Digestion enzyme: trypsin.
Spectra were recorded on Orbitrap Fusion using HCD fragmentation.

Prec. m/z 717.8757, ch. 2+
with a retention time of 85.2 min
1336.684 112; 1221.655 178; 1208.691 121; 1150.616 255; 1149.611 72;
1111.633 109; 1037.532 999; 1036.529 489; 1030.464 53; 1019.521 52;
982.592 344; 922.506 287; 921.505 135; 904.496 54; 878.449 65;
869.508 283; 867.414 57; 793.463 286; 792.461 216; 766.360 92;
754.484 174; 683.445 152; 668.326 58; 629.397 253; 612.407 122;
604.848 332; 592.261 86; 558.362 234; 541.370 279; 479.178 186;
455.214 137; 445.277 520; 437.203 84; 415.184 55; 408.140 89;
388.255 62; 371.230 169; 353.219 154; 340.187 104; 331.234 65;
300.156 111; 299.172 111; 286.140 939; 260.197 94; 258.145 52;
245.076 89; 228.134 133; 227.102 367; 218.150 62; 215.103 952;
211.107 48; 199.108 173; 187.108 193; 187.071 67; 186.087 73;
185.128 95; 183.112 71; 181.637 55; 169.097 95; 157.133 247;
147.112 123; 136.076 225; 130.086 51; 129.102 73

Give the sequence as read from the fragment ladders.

Precursor neutral mass is 1433.737 Da (m/z 717.8757, charge state 2+).

Series: y; read from: C-terminus; start: water plus a proton (19.018):
y1 147.112: +128.094 = K
y2 260.197: +113.085 = L/I
y3 388.255: +128.058 = Q
y4 445.277: +57.022 = G
y5 558.362: +113.085 = L/I
y6 629.397: +71.035 = A
y7 792.461: +163.064 = Y
y8 921.505: +129.044 = E
y9 1036.529: +115.024 = D
y10 1149.611: +113.082 = L/I
Delta mass, final y ion to intact peptide (MH+): 285.13 = a gap, perhaps E + R, or V + W

For the b series, read from the N-terminus and start from a proton (1.007):
b2 215.103: +214.096 = a gap, perhaps D + V
b3 286.140: +71.037 = A

Together the steps give (214.096 Da)ALDEYALGQLK, with each open stretch written as its mass. L = Leu or Ile.

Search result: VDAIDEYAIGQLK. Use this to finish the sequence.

VD weighs 214.095, for the gap of 214.096.
Whole peptide: calculated 1433.740 Da, measured 1433.737.

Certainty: confident, 99%
What each peak is:
129.102	y1-H2O
130.086	y1-NH3
136.076	Imm-Y
147.112	y1
157.133	internal AI-CO
185.128	internal AI
186.087	internal GQ
187.071	internal DA
187.108	a2
215.103	b2
245.076	internal DE
258.145	a3
260.197	y2
286.140	b3
299.172	internal IGQ
300.156	internal DAI
371.230	y3-NH3
388.255	y3
408.140	internal DEY
415.184	internal DAID
445.277	y4
479.178	internal DEYA
558.362	y5
629.397	y6
792.461	y7
921.505	y8
1036.529	y9
1149.611	y10